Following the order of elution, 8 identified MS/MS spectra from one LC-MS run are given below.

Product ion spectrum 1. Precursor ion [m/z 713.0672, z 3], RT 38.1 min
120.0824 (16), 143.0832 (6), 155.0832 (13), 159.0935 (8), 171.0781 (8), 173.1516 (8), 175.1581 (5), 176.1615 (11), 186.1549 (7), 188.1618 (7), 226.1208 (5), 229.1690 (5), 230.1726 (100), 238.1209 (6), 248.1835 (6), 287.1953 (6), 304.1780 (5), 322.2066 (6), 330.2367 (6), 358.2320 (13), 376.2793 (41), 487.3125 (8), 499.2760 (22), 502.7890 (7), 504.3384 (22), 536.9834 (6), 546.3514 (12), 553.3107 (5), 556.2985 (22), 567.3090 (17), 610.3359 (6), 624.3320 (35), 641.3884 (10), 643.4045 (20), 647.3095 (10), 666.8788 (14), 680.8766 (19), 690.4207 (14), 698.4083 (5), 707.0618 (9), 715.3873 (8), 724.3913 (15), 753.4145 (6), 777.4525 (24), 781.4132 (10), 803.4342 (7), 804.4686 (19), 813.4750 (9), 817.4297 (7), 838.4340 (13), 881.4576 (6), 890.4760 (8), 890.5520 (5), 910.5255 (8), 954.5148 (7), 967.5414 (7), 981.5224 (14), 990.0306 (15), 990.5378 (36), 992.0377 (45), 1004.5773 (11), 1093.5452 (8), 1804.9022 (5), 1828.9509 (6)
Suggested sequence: (tmt)-QC(cam)EK(tmt)ENLSWQK(tmt) [firm, 99%]
Modifications: a TMT 6/10/11-plex tag on the N-terminus, carbamidomethylation on C2, a TMT 6/10/11-plex tag on K4 and a TMT 6/10/11-plex tag on K11 | Mass error: +9.0 ppm | Cleavages seen: 9 of 10
Fragment ions:
- 159.0935: imm(W)
- 230.1726: intact tag
- 330.2367: a1+
- 358.2320: b1+
- 376.2793: y1+
- 487.3125: y2-NH3+
- 502.7890: b4++
- 504.3384: y2+
- 567.3090: b5++
- 624.3320: b6++
- 647.3095: b3+
- 680.8766: b7++
- 690.4207: y3+
- 707.0618: precursor-H2O+++
- 715.3873: b8-H2O++
- 724.3913: b8++
- 777.4525: y4+
- 817.4297: b9++
- 881.4576: b10++
- 890.4760: y10++
- 1004.5773: b4+

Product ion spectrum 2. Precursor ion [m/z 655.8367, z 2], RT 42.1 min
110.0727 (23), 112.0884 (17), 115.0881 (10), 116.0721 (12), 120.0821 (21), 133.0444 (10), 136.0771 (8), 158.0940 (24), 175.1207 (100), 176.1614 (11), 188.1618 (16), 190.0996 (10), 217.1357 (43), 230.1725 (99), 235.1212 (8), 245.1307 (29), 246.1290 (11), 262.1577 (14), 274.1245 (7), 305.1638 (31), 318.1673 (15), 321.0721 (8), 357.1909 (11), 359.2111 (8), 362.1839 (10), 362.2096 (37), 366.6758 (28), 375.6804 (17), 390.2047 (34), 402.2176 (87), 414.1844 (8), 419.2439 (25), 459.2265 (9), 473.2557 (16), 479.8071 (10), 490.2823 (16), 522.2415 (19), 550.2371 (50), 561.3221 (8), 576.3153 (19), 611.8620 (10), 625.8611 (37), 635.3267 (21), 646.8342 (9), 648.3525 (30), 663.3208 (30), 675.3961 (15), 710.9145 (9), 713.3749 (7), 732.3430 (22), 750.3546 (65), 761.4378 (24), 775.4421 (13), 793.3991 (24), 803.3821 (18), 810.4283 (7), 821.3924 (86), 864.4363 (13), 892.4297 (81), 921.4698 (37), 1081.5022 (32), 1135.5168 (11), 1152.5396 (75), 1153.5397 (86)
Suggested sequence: (tmt)-C(cam)C(cam)ISAAPFR [firm, 99%]
Modifications: a TMT 6/10/11-plex tag on the N-terminus, carbamidomethylation on C1 and carbamidomethylation on C2 | Mass error: +8.7 ppm | Cleavages seen: 7 of 8
Fragment ions:
- 112.0884: imm(R-NH3)
- 120.0821: imm(F)
- 133.0444: imm(C(cam))
- 158.0940: y1-NH3+
- 175.1207: y1+
- 217.1357: int PF-CO
- 230.1725: intact tag
- 245.1307: int PF
- 246.1290: int C(cam)I-CO
- 274.1245: int C(cam)I
- 305.1638: y2-NH3+
- 362.2096: a1+
- 390.2047: b1+
- 402.2176: y3-NH3+
- 419.2439: y3+
- 473.2557: y4-NH3+
- 490.2823: y4+
- 522.2415: a2+
- 550.2371: b2+
- 561.3221: y5+
- 635.3267: a3+
- 646.8342: precursor-H2O++
- 648.3525: y6+
- 663.3208: b3+
- 732.3430: b4-H2O+
- 750.3546: b4+
- 761.4378: y7+
- 793.3991: a5+
- 803.3821: b5-H2O+
- 821.3924: b5+
- 864.4363: a6+
- 892.4297: b6+
- 921.4698: y8+

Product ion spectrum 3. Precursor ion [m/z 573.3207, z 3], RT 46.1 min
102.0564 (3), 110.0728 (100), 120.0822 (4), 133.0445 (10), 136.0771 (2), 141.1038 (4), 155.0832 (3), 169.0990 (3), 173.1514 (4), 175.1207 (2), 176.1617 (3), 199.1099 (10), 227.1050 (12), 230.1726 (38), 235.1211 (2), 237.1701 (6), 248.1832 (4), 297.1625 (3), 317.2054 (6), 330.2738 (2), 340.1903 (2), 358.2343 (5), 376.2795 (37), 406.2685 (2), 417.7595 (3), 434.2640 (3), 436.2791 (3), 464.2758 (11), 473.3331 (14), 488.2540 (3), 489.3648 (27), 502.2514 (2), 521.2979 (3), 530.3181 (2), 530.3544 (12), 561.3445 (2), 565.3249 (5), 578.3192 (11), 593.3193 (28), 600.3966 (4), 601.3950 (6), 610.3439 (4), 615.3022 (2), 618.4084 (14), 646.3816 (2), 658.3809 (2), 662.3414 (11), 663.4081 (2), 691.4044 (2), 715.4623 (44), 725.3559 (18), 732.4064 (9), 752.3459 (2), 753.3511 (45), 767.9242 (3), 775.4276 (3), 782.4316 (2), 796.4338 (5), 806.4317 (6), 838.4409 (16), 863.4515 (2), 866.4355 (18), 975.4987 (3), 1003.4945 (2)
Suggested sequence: (tmt)-SFEC(cam)LHPEIK(tmt) [firm, 99%]
Modifications: a TMT 6/10/11-plex tag on the N-terminus, carbamidomethylation on C4 and a TMT 6/10/11-plex tag on K10 | Mass error: +7.4 ppm | Cleavages seen: 9 of 9
Fragment ions:
- 102.0564: imm(E)
- 110.0728: imm(H)
- 120.0822: imm(F)
- 133.0445: imm(C(cam))
- 199.1099: int PE-CO
- 227.1050: int PE
- 230.1726: intact tag
- 235.1211: int HP
- 317.2054: b1+
- 340.1903: int PEI
- 358.2343: y4++
- 376.2795: y1+
- 417.7595: y5-H2O++
- 436.2791: a2+
- 464.2758: b2+
- 489.3648: y2+
- 502.2514: b6++
- 565.3249: a3+
- 593.3193: b3+
- 600.3966: y3-H2O+
- 615.3022: b8++
- 618.4084: y3+
- 715.4623: y4+
- 725.3559: a4+
- 753.3511: b4+
- 838.4409: a5+
- 866.4355: b5+
- 975.4987: a6+
- 1003.4945: b6+

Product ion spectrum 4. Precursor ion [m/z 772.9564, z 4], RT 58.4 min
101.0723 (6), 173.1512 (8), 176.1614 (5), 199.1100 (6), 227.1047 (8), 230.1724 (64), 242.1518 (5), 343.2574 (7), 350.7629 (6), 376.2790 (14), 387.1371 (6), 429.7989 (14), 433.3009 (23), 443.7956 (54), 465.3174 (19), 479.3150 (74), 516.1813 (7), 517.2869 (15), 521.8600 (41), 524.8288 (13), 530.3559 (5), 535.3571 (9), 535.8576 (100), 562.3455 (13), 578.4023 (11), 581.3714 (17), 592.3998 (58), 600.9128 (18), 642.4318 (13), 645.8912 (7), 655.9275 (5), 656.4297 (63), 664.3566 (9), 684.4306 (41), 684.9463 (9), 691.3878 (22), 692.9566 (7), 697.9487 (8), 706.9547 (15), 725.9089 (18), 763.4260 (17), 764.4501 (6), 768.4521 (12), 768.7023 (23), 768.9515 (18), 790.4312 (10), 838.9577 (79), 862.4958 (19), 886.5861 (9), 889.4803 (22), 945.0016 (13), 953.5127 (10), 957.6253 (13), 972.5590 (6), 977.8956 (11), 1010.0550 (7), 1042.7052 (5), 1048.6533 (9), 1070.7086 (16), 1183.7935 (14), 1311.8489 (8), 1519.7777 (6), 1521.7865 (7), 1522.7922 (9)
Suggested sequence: (tmt)-LK(tmt)GEALLQTPEC(cam)EIK(tmt)EEGK(tmt) [firm, 99%]
Modifications: a TMT 6/10/11-plex tag on the N-terminus, a TMT 6/10/11-plex tag on K2, carbamidomethylation on C12, a TMT 6/10/11-plex tag on K15 and a TMT 6/10/11-plex tag on K19 | Mass error: +9.8 ppm | Cleavages seen: 17 of 18
Fragment ions:
- 101.0723: imm(Q)
- 199.1100: int TP
- 227.1047: int PE
- 230.1724: intact tag
- 242.1518: int LQ
- 343.2574: b1+
- 350.7629: b2++
- 376.2790: y1+
- 387.1371: int PEC(cam)
- 433.3009: y2+
- 443.7956: b4++
- 479.3150: b5++
- 516.1813: int PEC(cam)E
- 524.8288: y5++
- 535.8576: b6++
- 562.3455: y3+
- 581.3714: y6++
- 592.3998: b7++
- 645.8912: y7++
- 656.4297: b8++
- 691.3878: y4+
- 697.9487: b9-H2O++
- 706.9547: b9++
- 725.9089: y8++
- 768.4521: precursor-H2O++++
- 768.7023: precursor-NH3++++
- 768.9515: precursor-NH3++++ iso1
- 790.4312: y9++
- 838.9577: y10++
- 886.5861: b4+
- 889.4803: y11++
- 945.0016: y12-NH3++
- 953.5127: y12++
- 957.6253: b5+
- 1010.0550: y13++
- 1042.7052: a6+
- 1048.6533: y5+
- 1070.7086: b6+
- 1183.7935: b7+
- 1311.8489: b8+

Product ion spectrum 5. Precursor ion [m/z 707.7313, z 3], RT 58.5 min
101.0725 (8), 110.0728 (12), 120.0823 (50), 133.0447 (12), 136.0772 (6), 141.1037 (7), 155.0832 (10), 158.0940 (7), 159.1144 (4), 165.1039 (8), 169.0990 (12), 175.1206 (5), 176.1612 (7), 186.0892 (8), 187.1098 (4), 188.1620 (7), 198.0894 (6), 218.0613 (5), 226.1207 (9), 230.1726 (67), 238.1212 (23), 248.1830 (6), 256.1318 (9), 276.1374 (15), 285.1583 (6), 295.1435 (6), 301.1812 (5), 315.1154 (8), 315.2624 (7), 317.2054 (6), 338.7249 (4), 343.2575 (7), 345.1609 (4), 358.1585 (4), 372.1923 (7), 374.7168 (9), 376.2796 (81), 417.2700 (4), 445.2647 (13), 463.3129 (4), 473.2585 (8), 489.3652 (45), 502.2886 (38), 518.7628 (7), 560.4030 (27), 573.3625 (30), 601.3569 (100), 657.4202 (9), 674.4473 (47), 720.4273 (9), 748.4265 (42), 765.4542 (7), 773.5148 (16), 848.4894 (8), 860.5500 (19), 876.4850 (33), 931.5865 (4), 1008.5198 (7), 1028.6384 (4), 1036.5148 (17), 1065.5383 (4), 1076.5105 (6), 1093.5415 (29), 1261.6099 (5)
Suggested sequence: (tmt)-SQGVFQC(cam)GPASVNAIK(tmt) [firm, 99%]
Modifications: a TMT 6/10/11-plex tag on the N-terminus, carbamidomethylation on C7 and a TMT 6/10/11-plex tag on K16 | Mass error: +12.6 ppm | Cleavages seen: 15 of 15
Fragment ions:
- 101.0725: imm(Q)
- 120.0823: imm(F)
- 133.0447: imm(C(cam))
- 141.1037: int PA-CO
- 155.0832: int GP
- 158.0940: int QG-CO
- 159.1144: int SV-CO
- 169.0990: int PA
- 186.0892: int QG
- 187.1098: int SV
- 218.0613: int C(cam)G
- 226.1207: int GPA
- 230.1726: intact tag
- 238.1212: int PAS-H2O
- 256.1318: int PAS
- 276.1374: int FQ
- 285.1583: int QGV
- 315.1154: int C(cam)GP
- 317.2054: b1+
- 372.1923: int ASVN
- 376.2796: y1+
- 417.2700: a2+
- 445.2647: b2+
- 489.3652: y2+
- 502.2886: b3+
- 560.4030: y3+
- 573.3625: a4+
- 601.3569: b4+
- 657.4202: y4-NH3+
- 674.4473: y4+
- 720.4273: a5+
- 748.4265: b5+
- 773.5148: y5+
- 848.4894: a6+
- 860.5500: y6+
- 876.4850: b6+
- 931.5865: y7+
- 1008.5198: a7+
- 1028.6384: y8+
- 1036.5148: b7+
- 1065.5383: a8+
- 1076.5105: b8-NH3+
- 1093.5415: b8+

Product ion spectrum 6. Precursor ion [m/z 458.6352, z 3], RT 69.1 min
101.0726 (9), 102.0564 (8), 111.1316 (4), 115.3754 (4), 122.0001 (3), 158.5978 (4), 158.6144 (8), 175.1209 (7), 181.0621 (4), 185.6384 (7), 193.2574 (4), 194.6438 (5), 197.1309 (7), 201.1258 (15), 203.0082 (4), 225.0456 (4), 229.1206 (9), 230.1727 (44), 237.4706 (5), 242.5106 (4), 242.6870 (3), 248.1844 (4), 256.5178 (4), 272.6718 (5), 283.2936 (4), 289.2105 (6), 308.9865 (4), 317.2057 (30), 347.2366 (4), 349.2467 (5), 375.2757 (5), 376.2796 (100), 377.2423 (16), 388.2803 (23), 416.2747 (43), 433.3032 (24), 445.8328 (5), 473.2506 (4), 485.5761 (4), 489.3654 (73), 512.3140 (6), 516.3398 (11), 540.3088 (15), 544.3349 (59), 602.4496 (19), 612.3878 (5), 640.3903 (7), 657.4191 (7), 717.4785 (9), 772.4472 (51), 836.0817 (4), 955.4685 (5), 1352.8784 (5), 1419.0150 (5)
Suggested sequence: (tmt)-SVQIDLLK(tmt) [firm, 99%]
Modifications: a TMT 6/10/11-plex tag on the N-terminus and a TMT 6/10/11-plex tag on K8 | Mass error: +10.3 ppm | Cleavages seen: 7 of 7
Fragment ions:
- 101.0726: imm(Q)
- 201.1258: int ID-CO
- 229.1206: int ID
- 230.1727: intact tag
- 289.2105: a1+
- 317.2057: b1+
- 376.2796: y1+
- 388.2803: a2+
- 416.2747: b2+
- 489.3654: y2+
- 516.3398: a3+
- 544.3349: b3+
- 602.4496: y3+
- 640.3903: b4-NH3+
- 657.4191: b4+
- 717.4785: y4+
- 772.4472: b5+

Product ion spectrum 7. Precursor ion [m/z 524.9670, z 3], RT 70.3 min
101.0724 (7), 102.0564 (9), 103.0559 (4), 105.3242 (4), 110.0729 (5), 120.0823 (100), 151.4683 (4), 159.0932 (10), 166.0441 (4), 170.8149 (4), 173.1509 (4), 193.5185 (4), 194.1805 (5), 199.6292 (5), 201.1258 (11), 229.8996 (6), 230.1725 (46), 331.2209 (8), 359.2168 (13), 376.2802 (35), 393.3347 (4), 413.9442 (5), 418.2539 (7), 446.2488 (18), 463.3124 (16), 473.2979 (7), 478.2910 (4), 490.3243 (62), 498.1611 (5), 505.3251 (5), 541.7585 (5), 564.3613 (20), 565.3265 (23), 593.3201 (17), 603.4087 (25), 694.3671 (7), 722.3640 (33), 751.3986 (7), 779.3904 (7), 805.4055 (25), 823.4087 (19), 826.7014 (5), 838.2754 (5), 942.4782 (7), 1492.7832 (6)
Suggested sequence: (tmt)-ESFETFINK(tmt) [firm, 99%]
Modifications: a TMT 6/10/11-plex tag on the N-terminus and a TMT 6/10/11-plex tag on K9 | Mass error: +12.1 ppm | Cleavages seen: 8 of 8
Fragment ions:
- 102.0564: imm(E)
- 120.0823: imm(F)
- 230.1725: intact tag
- 331.2209: a1+
- 359.2168: b1+
- 376.2802: y1+
- 418.2539: a2+
- 446.2488: b2+
- 473.2979: y2-NH3+
- 490.3243: y2+
- 565.3265: a3+
- 593.3201: b3+
- 603.4087: y3+
- 694.3671: a4+
- 722.3640: b4+
- 805.4055: b5-H2O+
- 823.4087: b5+

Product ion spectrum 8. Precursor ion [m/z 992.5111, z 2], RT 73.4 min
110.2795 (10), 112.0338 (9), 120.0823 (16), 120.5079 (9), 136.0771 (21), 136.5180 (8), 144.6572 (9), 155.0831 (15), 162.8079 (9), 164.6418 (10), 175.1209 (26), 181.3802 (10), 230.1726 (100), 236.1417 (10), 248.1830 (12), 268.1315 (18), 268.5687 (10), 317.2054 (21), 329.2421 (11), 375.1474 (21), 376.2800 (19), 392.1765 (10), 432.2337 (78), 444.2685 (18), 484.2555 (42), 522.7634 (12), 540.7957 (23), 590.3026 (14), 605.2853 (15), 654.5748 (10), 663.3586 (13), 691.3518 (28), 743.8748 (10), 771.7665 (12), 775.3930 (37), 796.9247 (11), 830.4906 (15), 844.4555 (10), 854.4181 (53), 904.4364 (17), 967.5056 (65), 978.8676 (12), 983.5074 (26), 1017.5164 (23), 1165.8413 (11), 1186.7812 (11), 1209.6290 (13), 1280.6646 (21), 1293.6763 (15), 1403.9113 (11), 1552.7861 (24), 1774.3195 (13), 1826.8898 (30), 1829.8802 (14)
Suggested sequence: (tmt)-SDTGTYIIEAVNVC(cam)GR [firm, 99%]
Modifications: a TMT 6/10/11-plex tag on the N-terminus and carbamidomethylation on C14 | Mass error: +7.2 ppm | Cleavages seen: 12 of 15
Fragment ions:
- 136.0771: imm(Y)
- 175.1209: y1+
- 230.1726: intact tag
- 317.2054: b1+
- 375.1474: y3-NH3+
- 392.1765: y3+
- 432.2337: b2+
- 590.3026: b4+
- 605.2853: y5+
- 663.3586: a5+
- 691.3518: b5+
- 775.3930: y7+
- 854.4181: b6+
- 904.4364: y8+
- 967.5056: b7+
- 983.5074: precursor-H2O++
- 1017.5164: y9+
- 1209.6290: b9+
- 1280.6646: b10+
- 1293.6763: y11+
- 1552.7861: y14+

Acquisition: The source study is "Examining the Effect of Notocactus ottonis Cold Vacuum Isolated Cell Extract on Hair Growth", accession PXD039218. Topical application of a cactus (Notocactus ottonis) cell extract, minoxidil (positive control) or vehicle was tested for hair growth in mice. Back skin was sampled at 1, 2 and 3 weeks for TMT-based proteomics. Recorded for this sample: organism: Mus musculus; material: skin; treatment: vehicle (propylene glycol, ethanol, water); time: 1 week; fraction: 4. For digestion, trypsin was used. Instrument = Q Exactive; fragmentation = HCD.